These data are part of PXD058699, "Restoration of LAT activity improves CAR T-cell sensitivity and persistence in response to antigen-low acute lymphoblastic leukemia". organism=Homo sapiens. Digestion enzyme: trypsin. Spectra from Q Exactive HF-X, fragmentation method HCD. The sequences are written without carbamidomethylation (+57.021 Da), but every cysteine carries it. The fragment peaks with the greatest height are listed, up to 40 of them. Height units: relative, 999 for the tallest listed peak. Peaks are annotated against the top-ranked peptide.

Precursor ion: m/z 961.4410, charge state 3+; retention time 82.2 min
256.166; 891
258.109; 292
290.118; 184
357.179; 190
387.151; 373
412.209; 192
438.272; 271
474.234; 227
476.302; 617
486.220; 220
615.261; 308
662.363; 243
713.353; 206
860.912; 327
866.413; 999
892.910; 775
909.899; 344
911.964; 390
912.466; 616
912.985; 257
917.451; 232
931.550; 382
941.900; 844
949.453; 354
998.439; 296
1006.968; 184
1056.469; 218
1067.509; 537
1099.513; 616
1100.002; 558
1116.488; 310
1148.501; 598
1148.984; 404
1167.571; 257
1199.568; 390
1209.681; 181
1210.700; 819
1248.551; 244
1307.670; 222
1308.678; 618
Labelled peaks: {"b3": 256.166, "internal-AMS": 290.118, "internal-QDI": 357.179, "y3": 412.209, "b5": 474.234, "y12-H3PO4 2+": 713.353, "b16 2+": 860.912, "y7": 866.413, "y15-H3PO4 2+": 892.910, "y15-CH4SO 2+": 909.899, "y15 2+": 941.900, "y16-H3PO4 2+": 949.453, "y16 2+": 998.439, "y17-H3PO4 2+": 1006.968, "y19-H3PO4 2+": 1099.513, "y19-CH4SO 2+": 1116.488, "y19 2+": 1148.501, "y21-H3PO4 2+": 1199.568, "y21 2+": 1248.551}
Interpretation: AIAMSLGQDIPM(ox)DQR(+6)AES(ph)PEEVACR(+6), very likely
Formula: C101[13C]12H189N34O45PS3
Calculated mass: 2881.2848 Da
Mass error: +5.7 ppm
Intensity explained: 50%
Cleavages seen: 9 of 24
Taxon: Homo sapiens
Order not fixed by the main ion series: A1-A3, G7-D9, P11-A16, E17-S18, P19-V22, A23-R25